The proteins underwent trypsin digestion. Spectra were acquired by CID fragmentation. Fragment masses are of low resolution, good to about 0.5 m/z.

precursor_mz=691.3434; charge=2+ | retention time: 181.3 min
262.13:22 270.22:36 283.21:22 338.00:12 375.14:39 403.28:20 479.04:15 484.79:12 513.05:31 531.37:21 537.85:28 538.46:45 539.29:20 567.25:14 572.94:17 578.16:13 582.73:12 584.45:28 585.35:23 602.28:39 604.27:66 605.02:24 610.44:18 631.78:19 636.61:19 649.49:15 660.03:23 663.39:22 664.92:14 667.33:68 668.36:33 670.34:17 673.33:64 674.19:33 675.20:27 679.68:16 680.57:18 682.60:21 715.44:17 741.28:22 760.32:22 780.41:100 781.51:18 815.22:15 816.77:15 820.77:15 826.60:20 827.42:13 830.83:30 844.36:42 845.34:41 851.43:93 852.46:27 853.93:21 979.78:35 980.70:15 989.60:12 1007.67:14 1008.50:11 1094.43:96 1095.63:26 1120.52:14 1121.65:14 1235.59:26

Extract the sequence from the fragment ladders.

The 2+ precursor at m/z 691.3434 corresponds to a neutral mass of 1380.672 Da.

y series read C-terminus first; origin at water plus a proton (19.018):
y2 262.13: +243.11 = a mass that would fit D + K/Q, or E + N, or G + W, or R + S
y3 375.14: +113.01 = L/I
y4 538.46: +163.32 = Y
y5 667.33: +128.87 = E
y6 780.41: +113.08 = L/I
y7 851.43: +71.02 = A
y9 1094.43: +243.00 = a mass that would fit D + K/Q, or E + N, or G + W, or R + S
Step from the final y ion to the whole peptide (MH+): 287.25 = a mass that would fit M + R, or T + W

Take a proton (1.007) as the start and read the b series from the N-terminus:
b 403.28: +402.27 = an unassigned stretch
b 531.37: +128.09 = K/Q
b 602.28: +70.91 = A
b 715.44: +113.16 = L/I
b 844.36: +128.92 = E
b 1120.52: +276.16 = a mass that would fit E + F, or E + M(+15.99), or L/I + Y
b 1235.59: +115.07 = D
Difference between MH+ less water and the last b ion: 128.08 = K/Q

b 403.28 plus y 1094.43 differs from the neutral mass plus two protons by 115.02 = D

Reading, N- to C-terminus: [287.25 Da]D(K/Q)ALEYLD(K/Q) (unresolved stretches are given as masses). Read L as L or I.

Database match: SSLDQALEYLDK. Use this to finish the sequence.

SSL accounts for the 287.25 gap (calc. 287.148).
Calculated mass 1380.677 Da; observed 1380.672 Da.

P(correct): 0.99
Peak annotations: 262.13 -> y_2+ | 270.22 -> b_3-H2O+ | 375.14 -> y_3+ | 403.28 -> b_4+ | 531.37 -> b_5+ | 538.46 -> y_4+ | 539.29 -> y_4+ isotope | 602.28 -> b_6+ | 604.27 -> y_10++ | 667.33 -> y_5+ | 668.36 -> y_5+ isotope | 682.60 -> prec-H2O++ | 715.44 -> b_7+ | 780.41 -> y_6+ | 781.51 -> y_6+ isotope | 844.36 -> b_8+ | 851.43 -> y_7+ | 852.46 -> y_7+ isotope | 1094.43 -> y_9+ | 1120.52 -> b_10+ | 1235.59 -> b_11+